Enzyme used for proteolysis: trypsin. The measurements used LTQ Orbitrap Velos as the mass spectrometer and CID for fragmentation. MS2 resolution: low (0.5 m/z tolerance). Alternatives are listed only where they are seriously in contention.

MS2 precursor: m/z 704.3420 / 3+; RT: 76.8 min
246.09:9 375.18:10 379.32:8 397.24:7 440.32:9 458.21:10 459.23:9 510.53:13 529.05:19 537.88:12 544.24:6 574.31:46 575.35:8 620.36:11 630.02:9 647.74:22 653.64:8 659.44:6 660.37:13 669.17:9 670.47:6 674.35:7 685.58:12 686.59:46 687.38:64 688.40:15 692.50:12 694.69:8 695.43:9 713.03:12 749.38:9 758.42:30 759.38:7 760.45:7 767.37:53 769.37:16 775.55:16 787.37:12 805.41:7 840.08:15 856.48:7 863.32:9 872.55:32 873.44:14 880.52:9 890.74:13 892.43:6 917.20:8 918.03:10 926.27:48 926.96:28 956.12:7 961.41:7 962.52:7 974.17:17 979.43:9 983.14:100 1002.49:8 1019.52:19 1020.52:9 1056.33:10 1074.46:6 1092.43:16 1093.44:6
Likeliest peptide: ETTTENESSIFNAIDQAIK
Certainty: high, 99%
Chemical formula: C89H143N23O36 | Calculated monoisotopic mass: 2110.0066 Da | Mass error: -1.2 ppm | Intensity explained: 60% | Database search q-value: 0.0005 | Precursor neutral mass: 2110.004 Da
Explained peaks:
246.09 9 unassigned
375.18 10 unassigned
379.32 8 unassigned
397.24 7 unassigned
440.32 9 unassigned
458.21 10 unassigned
459.23 9 y4
510.53 13 y9^2
529.05 19 unassigned
537.88 12 b10-18^2
544.24 6 b5-18
574.31 46 y5
575.35 8 y5+i
620.36 11 b11^2
630.02 9 unassigned
647.74 22 unassigned
653.64 8 unassigned
659.44 6 unassigned
660.37 13 unassigned
669.17 9 unassigned
670.47 6 unassigned
674.35 7 unassigned
685.58 12 unassigned
686.59 46 unassigned
687.38 64 y6
688.40 15 y6+i
692.50 12 unassigned
694.69 8 unassigned
695.43 9 unassigned
713.03 12 b13^2
749.38 9 unassigned
758.42 30 y7
759.38 7 y7+i
760.45 7 unassigned
767.37 53 unassigned
769.37 16 b14^2
775.55 16 y14^2
787.37 12 b7-18
805.41 7 b7
840.08 15 y15^2
856.48 7 unassigned
863.32 9 unassigned
872.55 32 y8
873.44 14 y8+i
880.52 9 unassigned
890.74 13 y16^2 or b16^2
892.43 6 b8
917.20 8 unassigned
918.03 10 unassigned
926.27 48 b17^2
926.96 28 unassigned
956.12 7 unassigned
961.41 7 b9-18
962.52 7 unassigned
974.17 17 b18-18^2
979.43 9 b9
983.14 100 b18^2
1002.49 8 y9-17
1019.52 19 y9
1020.52 9 y9+i
1056.33 10 unassigned
1074.46 6 b10-18
1092.43 16 b10
1093.44 6 b10+i